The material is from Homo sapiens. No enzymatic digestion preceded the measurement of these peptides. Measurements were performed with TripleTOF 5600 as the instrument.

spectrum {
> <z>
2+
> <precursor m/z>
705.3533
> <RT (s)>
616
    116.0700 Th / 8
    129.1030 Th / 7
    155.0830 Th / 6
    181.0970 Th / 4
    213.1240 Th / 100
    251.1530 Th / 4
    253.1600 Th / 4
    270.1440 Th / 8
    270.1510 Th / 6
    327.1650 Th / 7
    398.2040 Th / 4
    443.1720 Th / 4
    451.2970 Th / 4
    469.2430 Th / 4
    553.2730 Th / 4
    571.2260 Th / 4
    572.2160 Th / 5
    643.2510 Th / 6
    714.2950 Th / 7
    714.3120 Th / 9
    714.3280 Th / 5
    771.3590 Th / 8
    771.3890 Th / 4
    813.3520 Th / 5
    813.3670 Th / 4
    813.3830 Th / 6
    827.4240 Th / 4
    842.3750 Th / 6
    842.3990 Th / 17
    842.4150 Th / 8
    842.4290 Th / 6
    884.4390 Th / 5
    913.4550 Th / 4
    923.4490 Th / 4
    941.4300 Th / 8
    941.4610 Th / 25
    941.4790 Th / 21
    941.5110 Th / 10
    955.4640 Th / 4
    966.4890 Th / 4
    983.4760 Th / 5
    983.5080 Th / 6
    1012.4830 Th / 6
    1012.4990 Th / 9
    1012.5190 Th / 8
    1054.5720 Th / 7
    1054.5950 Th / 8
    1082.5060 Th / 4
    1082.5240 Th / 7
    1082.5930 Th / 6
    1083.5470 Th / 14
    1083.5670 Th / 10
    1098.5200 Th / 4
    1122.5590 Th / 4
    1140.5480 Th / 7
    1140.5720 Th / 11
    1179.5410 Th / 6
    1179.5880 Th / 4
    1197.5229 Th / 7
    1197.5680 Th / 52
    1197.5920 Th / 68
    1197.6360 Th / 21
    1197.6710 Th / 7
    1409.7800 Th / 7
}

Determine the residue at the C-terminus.
Proline (P).

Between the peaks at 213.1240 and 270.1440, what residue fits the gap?
The spacing of 57.0200 matches glycine (G), whose residue mass is 57.0215.

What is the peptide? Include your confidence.
KPSEEEAAVAAGGPP, 99%

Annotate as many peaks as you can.
y1: 116.07
internal GP: 155.08
y2: 213.12
y3: 270.14
y4: 327.17
y5: 398.20
y6: 469.24
b7: 771.36
b8: 842.40
b9-H2O: 923.45
b9: 941.46
b10: 1012.50
b11: 1083.55
b12-H2O: 1122.56
b12: 1140.55
b13-H2O: 1179.54
b13: 1197.57

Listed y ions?
y1, y2, y3, y4, y5 and y6.

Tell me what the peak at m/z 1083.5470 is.
Peak m/z 1083.5470 -> b11: the first 11 residues (KPSEEEAAVAA), charge 1+.

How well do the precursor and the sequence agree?
A theoretical m/z of 705.3490 puts the error at +6.1 ppm.